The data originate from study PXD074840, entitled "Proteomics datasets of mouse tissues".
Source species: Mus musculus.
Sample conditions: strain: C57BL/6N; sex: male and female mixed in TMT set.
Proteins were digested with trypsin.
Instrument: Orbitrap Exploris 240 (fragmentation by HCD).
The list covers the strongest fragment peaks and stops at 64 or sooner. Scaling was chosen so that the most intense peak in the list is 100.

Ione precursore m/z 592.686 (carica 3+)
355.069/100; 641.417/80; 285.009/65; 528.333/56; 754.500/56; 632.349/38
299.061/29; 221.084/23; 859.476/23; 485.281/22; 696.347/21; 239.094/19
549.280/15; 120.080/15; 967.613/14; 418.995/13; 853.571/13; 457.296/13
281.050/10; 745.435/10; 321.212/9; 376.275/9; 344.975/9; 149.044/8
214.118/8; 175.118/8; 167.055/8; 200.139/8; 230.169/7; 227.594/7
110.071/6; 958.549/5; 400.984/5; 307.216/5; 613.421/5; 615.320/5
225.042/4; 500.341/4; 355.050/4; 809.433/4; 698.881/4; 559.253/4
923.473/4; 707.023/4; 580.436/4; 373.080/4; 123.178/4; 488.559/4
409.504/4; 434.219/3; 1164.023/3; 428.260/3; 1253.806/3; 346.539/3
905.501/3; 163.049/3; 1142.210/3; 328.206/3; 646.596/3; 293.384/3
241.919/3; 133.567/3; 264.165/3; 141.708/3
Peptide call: [+229.1629]-VQAILVNIFGGIM[+15.9949]R (0.99)
Elemental formula: C78[13C]4H139N20[15N]O20S | Cleavages seen: 9 of 13 | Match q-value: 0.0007 | Observed mass: 1775.036 Da
Annotated peaks: imm(F) = 120.080, y1 = 175.118, whole tag = 230.169, y4-CH4SO = 428.260, b2 = 457.296, y5-CH4SO = 485.281, a3 = 500.341, b3 = 528.333, y5 = 549.280, a4 = 613.421, y6-CH4SO = 632.349, b4 = 641.417, y6 = 696.347, y7-CH4SO = 745.435, b5 = 754.500, y7 = 809.433, b6 = 853.571, y8-CH4SO = 859.476, y8 = 923.473, y9-CH4SO = 958.549, b7 = 967.613